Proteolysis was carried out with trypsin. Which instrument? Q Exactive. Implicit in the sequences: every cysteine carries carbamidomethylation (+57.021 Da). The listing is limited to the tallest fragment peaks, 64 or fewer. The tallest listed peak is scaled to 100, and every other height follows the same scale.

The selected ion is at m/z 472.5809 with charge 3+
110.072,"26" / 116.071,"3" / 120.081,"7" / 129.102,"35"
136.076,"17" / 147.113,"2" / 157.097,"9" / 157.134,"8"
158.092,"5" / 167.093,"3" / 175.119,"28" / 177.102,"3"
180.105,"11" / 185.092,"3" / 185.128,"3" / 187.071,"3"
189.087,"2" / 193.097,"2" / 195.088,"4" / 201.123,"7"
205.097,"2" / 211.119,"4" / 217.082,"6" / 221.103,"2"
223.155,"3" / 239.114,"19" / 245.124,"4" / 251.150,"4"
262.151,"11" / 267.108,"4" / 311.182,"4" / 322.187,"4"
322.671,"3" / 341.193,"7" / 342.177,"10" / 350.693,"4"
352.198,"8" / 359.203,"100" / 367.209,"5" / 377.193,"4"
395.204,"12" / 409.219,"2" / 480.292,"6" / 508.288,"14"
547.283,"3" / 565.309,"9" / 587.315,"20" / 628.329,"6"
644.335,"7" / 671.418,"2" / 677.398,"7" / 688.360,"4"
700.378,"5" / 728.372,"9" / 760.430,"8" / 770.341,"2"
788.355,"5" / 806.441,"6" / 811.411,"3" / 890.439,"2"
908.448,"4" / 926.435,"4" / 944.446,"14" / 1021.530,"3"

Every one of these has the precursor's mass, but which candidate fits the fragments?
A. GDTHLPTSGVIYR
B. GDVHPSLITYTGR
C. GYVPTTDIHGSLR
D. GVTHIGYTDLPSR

Option: D; peptide: GVTHIGYTDLPSR.

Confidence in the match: 0.99
Fragment matches: 110.072 imm. H, 129.102 a2, 136.076 imm. Y, 157.097 b2, 158.092 y1-NH3, 175.119 y1, 180.105 y3(2+), 185.092 int(PS), 189.087 int(TD-CO), 201.123 int(VT), 211.119 int(TH-CO), 217.082 int(TD), 221.103 int(TH-H2O), 223.155 int(HI-CO), 239.114 int(TH), 245.124 y2-NH3, 251.150 int(HI), 262.151 y2, 341.193 y3-H2O, 342.177 y3-NH3, 352.198 int(THI), 359.203 y3, 367.209 a4, 377.193 b4-H2O, 395.204 b4, 409.219 int(THIG), 480.292 a5, 508.288 b5, 565.309 b6, 587.315 y5, 688.360 y6, 700.378 a7, 728.372 b7, 811.411 b8-H2O, 890.439 y8-H2O, 908.448 y8, 926.435 b9-H2O, 944.446 b9, 1021.530 y9